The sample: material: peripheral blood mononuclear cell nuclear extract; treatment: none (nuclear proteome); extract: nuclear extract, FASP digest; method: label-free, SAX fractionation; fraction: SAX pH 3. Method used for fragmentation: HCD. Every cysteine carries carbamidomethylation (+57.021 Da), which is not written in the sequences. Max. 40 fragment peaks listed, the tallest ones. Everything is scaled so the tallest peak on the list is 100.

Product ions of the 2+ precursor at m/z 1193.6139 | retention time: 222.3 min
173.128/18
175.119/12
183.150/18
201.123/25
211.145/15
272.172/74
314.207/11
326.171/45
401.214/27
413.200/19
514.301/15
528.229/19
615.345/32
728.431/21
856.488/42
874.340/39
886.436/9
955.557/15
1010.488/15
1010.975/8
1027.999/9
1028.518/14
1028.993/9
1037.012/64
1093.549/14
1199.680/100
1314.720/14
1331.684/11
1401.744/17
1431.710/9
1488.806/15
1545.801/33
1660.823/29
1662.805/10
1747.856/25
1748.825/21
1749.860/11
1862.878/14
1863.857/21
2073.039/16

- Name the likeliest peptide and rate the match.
  SLLPLDSN[+0.9840]GSSDPFVQLTLEPR
Chance of being right: 0.99
Other contenders: -

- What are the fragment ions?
  y10+ at 1199.680, y2+ at 272.172, y19++ at 1037.012, internal PLD at 326.171, y7+ at 856.488, y14+ at 1545.801, y5+ at 615.345, y15+ at 1660.823, y3+ at 401.214, b2+ at 201.123, y16+ at 1747.856, y6+ at 728.431, internal PLDS at 413.200, internal PLDSN[+0.9840] at 528.229, a2+ at 173.128, internal LP-CO at 183.150, y12+ at 1401.744, y19+ at 2073.039, y8+ at 955.557, y4+ at 514.301, internal LP at 211.145, y20++ at 1093.549, y17+ at 1862.878, y11+ at 1314.720, y1+ at 175.119, b3+ at 314.207, y19-H2O++ at 1027.999

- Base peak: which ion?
  That peak, m/z 1199.680, is y10+: the last 10 residues (PFVQLTLEPR), charge 1+.

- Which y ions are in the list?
  y1, y2, y3, y4, y5, y6, y7, y8, y10, y11, y12, y14, y15, y16, y17, y19 and y20.

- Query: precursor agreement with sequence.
  Theoretical m/z = 1193.6105, thus error = +2.9 ppm.

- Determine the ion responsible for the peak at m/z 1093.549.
  The ion y20++ gives the peak at m/z 1093.549; it corresponds to the last 20 residues (LPLDSNGSSDPFVQLTLEPR), charge 2+.